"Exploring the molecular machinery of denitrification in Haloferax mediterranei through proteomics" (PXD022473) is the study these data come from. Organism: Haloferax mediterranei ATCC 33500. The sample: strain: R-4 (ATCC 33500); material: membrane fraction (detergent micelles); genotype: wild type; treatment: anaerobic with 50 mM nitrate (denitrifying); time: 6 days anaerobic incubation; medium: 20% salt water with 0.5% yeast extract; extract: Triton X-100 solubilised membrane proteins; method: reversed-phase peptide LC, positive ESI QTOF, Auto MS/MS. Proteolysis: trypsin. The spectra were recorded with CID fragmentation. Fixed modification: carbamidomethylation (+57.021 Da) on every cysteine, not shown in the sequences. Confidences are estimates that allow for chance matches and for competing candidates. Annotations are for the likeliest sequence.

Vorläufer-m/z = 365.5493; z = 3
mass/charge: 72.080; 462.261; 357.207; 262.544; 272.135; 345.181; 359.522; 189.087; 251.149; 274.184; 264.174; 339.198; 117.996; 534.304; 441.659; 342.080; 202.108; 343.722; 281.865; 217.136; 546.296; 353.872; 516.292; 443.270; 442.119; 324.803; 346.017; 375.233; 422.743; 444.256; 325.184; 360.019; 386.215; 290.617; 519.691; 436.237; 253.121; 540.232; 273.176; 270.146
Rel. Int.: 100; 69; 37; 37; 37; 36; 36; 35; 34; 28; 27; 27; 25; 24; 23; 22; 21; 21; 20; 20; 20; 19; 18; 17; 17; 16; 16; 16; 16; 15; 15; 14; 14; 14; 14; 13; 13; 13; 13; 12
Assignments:
  72.080 immonium V
  462.261 y4
  251.149 b2
  274.184 y2
  534.304 b5
  516.292 b5-H2O
  375.233 y3
  422.743 y8^2
  444.256 y4-H2O
ID: IHPSVVSTVR
Posterior probability: 0.99
Alternatives: none in contention
Elemental formula: C48H83N15O14; Precursor error: +1.5 ppm; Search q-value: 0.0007; Observed mass: 1093.626 Da; Residues the ladder does not order: I1-H2, P3-V5, V9-R10